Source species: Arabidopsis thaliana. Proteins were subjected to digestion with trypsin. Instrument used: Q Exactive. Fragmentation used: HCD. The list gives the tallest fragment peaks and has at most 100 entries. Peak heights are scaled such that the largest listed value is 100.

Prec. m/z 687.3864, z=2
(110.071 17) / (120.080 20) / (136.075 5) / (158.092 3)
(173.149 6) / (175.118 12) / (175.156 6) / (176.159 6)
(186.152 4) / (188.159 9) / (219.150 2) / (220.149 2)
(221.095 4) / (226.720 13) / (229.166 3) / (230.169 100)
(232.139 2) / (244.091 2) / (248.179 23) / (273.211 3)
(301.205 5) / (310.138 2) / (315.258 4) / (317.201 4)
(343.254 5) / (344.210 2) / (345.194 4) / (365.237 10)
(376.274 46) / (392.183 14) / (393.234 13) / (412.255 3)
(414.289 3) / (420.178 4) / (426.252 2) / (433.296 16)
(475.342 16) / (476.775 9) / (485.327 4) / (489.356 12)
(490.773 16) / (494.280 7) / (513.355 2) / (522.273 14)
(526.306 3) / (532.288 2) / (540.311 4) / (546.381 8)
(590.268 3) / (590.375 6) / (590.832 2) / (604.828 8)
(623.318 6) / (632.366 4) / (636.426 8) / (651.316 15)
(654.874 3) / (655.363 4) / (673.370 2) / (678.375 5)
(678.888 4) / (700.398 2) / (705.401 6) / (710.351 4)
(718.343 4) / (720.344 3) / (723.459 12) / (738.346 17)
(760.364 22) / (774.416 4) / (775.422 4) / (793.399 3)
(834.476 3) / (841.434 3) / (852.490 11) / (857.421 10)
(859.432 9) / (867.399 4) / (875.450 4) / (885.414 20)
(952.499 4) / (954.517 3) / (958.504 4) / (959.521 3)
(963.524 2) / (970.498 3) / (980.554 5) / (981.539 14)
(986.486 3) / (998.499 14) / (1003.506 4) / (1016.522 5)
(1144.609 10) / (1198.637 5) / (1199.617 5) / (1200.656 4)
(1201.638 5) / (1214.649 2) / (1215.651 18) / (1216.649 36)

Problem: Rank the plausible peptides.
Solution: (tmt)-YEESFIK(tmt), 99%

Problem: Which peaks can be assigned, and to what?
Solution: 376.274 y1, 489.356 y2, 636.426 y3, 723.459 y4, 852.490 y5, 981.539 y6, 393.234 b1, 522.273 b2, 651.316 b3, 738.346 b4, 885.414 b5, 998.499 b6, 963.524 y6-H2O, 867.399 b5-H2O, 365.237 a1, 494.280 a2, 623.318 a3, 710.351 a4, 857.421 a5, 970.498 a6, 678.375 precursor-H2O^2, 120.080 imm F, 136.075 imm Y, 230.169 tag ion, 678.888 precursor-H2O^2 M+1
Probable second peptide in the scan: (tmt)-SPGSSDVVVQNESLLSGR (3+, m/z 687.36): 175.118 y1, 232.139 y2, 632.366 y6, 760.364 b6, 859.432 b7, 875.450 y8, 958.504 b8, 1003.506 y9, 1201.638 y11